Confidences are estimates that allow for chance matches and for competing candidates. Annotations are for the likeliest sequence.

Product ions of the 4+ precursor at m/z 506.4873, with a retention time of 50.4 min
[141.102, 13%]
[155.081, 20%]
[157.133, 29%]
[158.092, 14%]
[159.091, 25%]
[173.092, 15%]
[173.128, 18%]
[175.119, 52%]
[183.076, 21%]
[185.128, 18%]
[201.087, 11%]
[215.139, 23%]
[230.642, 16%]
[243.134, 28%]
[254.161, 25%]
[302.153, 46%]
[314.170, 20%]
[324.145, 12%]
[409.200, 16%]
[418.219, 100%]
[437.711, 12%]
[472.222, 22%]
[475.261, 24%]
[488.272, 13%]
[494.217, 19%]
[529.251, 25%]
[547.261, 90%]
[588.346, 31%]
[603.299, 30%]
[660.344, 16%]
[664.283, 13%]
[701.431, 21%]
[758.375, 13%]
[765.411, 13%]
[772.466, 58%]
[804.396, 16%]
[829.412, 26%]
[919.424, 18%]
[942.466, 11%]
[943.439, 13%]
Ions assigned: y1 (175.119), y3 (418.219), y4 (547.261), y5 (660.344), y7 (804.396), y8 (919.424), b2 (201.087), y1-NH3 (158.092), y4-H2O (529.251), b2-H2O (183.076), b9-H2O++ (494.217), a2 (173.092), internal-LE-CO (215.139), internal-LE (243.134), internal-PR (254.161), internal-PRPH (488.272), internal-PRPHD (603.299), imm(W) (159.091)
Putative peptide: EASDPRPHDVDGSLEGWR
ID confidence: probable
Not ruled out: -
Modified residues: none; Chemical formula: C85H127N27O31; Monoisotopic mass: 2021.9191 Da; Precursor mass error: +0.5 ppm; Neutral mass: 2021.920 Da; Stretches of unproven order: E1-A2, S3-V10, G12-S13, G16-W17

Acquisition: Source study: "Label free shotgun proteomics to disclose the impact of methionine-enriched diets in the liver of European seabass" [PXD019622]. The specimen is from Dicentrarchus labrax. Experimental condition: material: liver; time: 85 days of feeding. Protein digestion was performed with trypsin. Tandem mass spectra were obtained on Q Exactive.